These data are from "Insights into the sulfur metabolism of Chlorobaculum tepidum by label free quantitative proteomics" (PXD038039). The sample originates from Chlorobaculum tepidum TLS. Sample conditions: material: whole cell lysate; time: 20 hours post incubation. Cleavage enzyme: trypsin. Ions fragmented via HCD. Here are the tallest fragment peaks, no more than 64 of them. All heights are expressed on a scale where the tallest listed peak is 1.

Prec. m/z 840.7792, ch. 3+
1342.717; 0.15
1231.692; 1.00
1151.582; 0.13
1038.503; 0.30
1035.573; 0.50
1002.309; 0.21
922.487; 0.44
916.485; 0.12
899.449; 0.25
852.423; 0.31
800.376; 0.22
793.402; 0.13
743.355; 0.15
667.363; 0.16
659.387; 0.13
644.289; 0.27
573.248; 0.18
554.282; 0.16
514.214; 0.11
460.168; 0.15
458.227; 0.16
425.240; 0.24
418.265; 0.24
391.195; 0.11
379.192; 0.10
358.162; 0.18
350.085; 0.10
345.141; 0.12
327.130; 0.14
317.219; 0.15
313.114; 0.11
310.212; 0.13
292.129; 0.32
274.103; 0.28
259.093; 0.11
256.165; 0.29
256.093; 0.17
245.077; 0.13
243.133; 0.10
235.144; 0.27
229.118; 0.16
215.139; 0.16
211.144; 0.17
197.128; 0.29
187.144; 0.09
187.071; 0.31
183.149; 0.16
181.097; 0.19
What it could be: {"DASGELAVGVVYQPVLDELFTAVK": 0.99}
Modifications: none | Formula: C115H182N26O37 | Mass error: -0.1 ppm | Share of listed intensity explained: 71% | Backbone bonds with an ion: 13 of 23 | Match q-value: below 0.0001 | Species: Chlorobaculum tepidum | Precursor neutral mass: 2519.316 Da | Residues whose order the peaks leave open: D1-A2, G4-E5, V11-Q13, P14-V15, D17-F20, A22-K24
Peaks accounted for:
317.219,y3 +AVK
418.265,y4 +T
922.487,y8
1035.573,y9 +L
1231.692,y11 +PV
187.071,b2 +DA
274.103,b3 +S
460.168,b5 +GE
573.248,b6 +L
644.289,b7 +A
743.355,b8 +V
800.376,b9 +G
899.449,b10 +V
1342.717,y12-NH3
256.093,b3-H2O
313.114,b4-H2O
197.128,int(PV)
215.139,int(EL-CO)
229.118,int(LD)
243.133,int(EL)
245.077,int(DE)
256.165,int(VGV)
292.129,int(YQ)
310.212,int(PVL)
345.141,int(ASGE)
358.162,int(LDE)
391.195,int(VYQ)
425.240,int(PVLD)
554.282,int(PVLDE)
667.363,int(PVLDEL)